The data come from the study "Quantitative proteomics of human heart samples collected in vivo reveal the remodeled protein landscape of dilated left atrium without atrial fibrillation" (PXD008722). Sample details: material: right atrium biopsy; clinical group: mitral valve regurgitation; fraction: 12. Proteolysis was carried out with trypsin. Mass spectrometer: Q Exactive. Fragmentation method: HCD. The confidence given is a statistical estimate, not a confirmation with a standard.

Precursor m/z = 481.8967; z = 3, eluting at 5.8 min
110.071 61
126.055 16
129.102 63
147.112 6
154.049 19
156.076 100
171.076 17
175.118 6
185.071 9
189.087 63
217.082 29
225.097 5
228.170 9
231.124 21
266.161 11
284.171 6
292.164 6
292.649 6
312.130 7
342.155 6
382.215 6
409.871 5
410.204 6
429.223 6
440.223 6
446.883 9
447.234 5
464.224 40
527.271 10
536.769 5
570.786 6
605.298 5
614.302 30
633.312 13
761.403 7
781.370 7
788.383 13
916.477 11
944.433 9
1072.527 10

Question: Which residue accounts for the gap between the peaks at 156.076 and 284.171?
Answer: Peak-to-peak difference 128.095; matches lysine (K), residue mass 128.095.

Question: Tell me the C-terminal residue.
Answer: The residue is histidine (H).

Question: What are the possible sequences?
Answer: SESSHKGFHYKH
Estimated probability: 0.99
Other possibilities: none close

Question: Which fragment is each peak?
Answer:
- y1, 156.08
- a2, 189.09
- immonium H, 110.07
- y10^2, 614.30
- b2, 217.08
- y6, 788.38
- y7, 916.48
- y2-H2O, 266.16
- y8^2, 527.27
- internal SSH, 312.13
- y2, 284.17
- y9^2, 570.79
- internal YK, 292.16
- internal GFH, 342.16
- internal SSHK, 440.22
- y10^3 13C, 410.20
- y4^2, 292.65
- y3-H2O, 429.22
- y10^3, 409.87
- y3, 447.23
- internal SH, 225.10
- y10-H2O^2, 605.30